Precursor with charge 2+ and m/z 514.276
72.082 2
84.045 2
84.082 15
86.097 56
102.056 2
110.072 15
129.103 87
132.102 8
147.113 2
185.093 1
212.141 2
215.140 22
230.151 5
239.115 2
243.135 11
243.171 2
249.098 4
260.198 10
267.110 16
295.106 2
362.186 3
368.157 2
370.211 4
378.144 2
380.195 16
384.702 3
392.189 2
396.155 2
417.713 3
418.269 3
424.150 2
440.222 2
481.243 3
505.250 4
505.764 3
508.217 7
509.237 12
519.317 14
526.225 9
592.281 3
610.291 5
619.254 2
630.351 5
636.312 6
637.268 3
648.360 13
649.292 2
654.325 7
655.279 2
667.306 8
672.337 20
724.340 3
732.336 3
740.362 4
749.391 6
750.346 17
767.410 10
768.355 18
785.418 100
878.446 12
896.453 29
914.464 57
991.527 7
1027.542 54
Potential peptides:
1. IEHETGTKI [firm]
PTMs: none
Elemental formula: C44H74N12O16
Matched intensity: 76%
Bond coverage: 8 of 8
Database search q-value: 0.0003
Species: Homo sapiens
Residues whose order the peaks leave open: none
Fragment assignments:
132.102,y1
260.198,y2
418.269,y4
519.317,y5
648.360,y6
785.418,y7
914.464,y8
243.135,b2
380.195,b3
509.237,b4
610.291,b5
667.306,b6
768.355,b7
896.453,b8
243.171,y2-NH3
630.351,y6-H2O
767.410,y7-H2O
384.702,y7-NH3++
362.186,b3-H2O
592.281,b5-H2O
649.292,b6-H2O
750.346,b7-H2O
878.446,b8-H2O
440.222,b8-NH3++
215.140,a2
481.243,a4
740.362,a7
505.764,prec-NH3++
1027.542,prec
212.141,internal TK-H2O
230.151,internal TK
239.115,internal EH-CO
249.098,internal EH-H2O
267.110,internal EH
368.157,internal HET
378.144,internal EHE-H2O
396.155,internal EHE
84.045,Imm-E-H2O
84.082,Imm-K-NH3
86.097,Imm-L/I
102.056,Imm-E
110.072,Imm-H

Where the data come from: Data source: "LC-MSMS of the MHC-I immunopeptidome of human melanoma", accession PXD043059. The sample material stems from Homo sapiens. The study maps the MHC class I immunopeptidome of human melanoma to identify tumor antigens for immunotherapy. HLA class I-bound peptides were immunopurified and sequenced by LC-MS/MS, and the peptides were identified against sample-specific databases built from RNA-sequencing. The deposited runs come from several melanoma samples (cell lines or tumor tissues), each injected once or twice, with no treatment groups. Experimental condition: extract: MHC class I immunoprecipitated peptides. Protease: none. Spectra were acquired on orbitrap.